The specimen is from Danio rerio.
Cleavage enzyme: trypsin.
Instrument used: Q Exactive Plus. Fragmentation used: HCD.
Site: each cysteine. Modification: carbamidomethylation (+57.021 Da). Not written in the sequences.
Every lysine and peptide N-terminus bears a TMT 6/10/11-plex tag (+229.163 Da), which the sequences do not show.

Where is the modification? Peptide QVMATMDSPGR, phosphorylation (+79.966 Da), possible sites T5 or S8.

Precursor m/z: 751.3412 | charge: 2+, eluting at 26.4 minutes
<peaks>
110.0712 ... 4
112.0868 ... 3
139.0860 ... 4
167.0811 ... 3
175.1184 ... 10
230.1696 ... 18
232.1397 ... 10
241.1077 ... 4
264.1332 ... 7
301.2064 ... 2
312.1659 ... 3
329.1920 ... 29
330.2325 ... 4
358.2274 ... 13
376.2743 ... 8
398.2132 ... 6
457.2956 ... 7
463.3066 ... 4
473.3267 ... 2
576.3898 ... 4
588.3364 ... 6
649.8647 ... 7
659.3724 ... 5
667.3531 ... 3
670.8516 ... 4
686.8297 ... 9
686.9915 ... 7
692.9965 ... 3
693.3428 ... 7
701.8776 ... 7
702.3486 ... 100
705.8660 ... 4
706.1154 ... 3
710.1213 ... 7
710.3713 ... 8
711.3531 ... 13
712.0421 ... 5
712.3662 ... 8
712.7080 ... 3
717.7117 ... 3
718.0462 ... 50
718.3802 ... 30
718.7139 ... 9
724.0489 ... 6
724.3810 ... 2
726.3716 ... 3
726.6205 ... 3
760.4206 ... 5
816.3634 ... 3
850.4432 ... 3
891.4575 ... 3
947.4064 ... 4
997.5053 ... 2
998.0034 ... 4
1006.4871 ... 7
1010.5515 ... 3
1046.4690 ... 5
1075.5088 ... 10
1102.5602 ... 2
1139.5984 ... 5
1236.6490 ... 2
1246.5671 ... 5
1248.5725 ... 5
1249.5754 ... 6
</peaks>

b5 at 760.4206, b6 at 891.4575 and b7 at 1006.4871 will fit S8 but will not fit T5. The modification resides on S8; written in full, QVMATMDS[Phospho]PGR.

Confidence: high
Fragment matches: 175.1184 [y1]; 232.1397 [y2]; 329.1920 [y3]; 358.2274 [b1]; 457.2956 [b2]; 588.3364 [b3]; 659.3724 [b4]; 760.4206 [b5]; 891.4575 [b6]; 1006.4871 [b7]; 312.1659 [y3-17]; 398.2132 [y4-98]; 816.3634 [y8-98]; 947.4064 [y9-98]; 1046.4690 [y10-98]; 1075.5088 [b8-98]; 330.2325 [a1]; 702.3486 [precursor-98^2+]; 112.0868 [immonium R-17]; 230.1696 [whole tag]